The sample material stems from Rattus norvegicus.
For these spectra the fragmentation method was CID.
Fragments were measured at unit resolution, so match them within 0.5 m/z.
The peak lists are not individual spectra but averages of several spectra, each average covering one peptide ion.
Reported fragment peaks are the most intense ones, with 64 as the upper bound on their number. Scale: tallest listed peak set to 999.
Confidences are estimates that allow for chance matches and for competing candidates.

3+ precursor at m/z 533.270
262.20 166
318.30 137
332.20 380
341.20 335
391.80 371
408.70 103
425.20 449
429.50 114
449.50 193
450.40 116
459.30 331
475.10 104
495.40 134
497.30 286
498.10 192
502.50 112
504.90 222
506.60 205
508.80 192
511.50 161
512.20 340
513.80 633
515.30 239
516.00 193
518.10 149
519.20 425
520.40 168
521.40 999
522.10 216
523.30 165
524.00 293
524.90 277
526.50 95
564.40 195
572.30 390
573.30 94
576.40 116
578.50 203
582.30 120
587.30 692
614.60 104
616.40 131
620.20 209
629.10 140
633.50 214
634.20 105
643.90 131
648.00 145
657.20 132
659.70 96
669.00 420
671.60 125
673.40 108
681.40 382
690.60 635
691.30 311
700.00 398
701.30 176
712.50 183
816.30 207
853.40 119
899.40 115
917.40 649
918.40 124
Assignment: RIPQSVTDEFYSR
Certainty: 99%
Modifications: none
Chemical formula: C70H108N20O23
Calculated monoisotopic mass: 1596.7896 Da
Residues whose order the peaks leave open: R1-P3, S12-R13
Peak identities: {"y2": 262.20, "b6++": 341.20, "b7++": 391.80, "y6++": 408.70, "y3": 425.20, "b8++": 449.50, "y7++": 459.30, "b4": 495.40, "y8++": 508.80, "b9++": 513.80, "b5-H2O": 564.40, "y4": 572.30, "y4 M+1": 573.30, "b5": 582.30, "b10++": 587.30, "y10++": 616.40, "b11++": 669.00, "b6": 681.40, "y5": 701.30, "b12++ or y12-H2O++": 712.50, "y6": 816.30, "y7": 917.40, "y7 M+1": 918.40}